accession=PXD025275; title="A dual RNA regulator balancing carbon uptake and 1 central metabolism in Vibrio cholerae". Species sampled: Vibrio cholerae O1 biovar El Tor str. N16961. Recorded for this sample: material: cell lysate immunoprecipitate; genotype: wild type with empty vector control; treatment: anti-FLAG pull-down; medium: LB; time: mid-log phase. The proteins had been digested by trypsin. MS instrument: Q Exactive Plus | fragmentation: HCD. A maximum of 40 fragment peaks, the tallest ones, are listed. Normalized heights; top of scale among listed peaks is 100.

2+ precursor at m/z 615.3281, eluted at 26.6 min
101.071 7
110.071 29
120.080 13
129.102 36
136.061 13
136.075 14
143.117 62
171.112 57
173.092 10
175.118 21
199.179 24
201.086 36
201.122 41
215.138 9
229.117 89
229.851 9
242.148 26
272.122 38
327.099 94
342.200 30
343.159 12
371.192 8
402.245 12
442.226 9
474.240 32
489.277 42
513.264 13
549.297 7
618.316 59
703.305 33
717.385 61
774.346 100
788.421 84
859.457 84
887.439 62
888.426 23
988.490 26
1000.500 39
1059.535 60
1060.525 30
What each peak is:
175.118,y1
402.245,y4
489.277,y5
618.316,y6
717.385,y7
788.421,y8
859.457,y9
988.490,y10
1059.535,y11
171.112,b2
242.148,b3
371.192,b4
442.226,b5
513.264,b6
143.117,a2
173.092,int AE-CO
201.086,int AE
201.122,int VE-CO
229.117,int VE
272.122,int AEA
343.159,int AEAA
Plausible peptides:
#1 AVAEAAVESGVAR: 99%
Error: +0.4 ppm
Share of listed intensity explained: 58%
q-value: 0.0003
Source protein: NADP-dependent malic enzyme (VC_2681, Q9KNQ0)
Protein positions: 403-415
Organism: Vibrio cholerae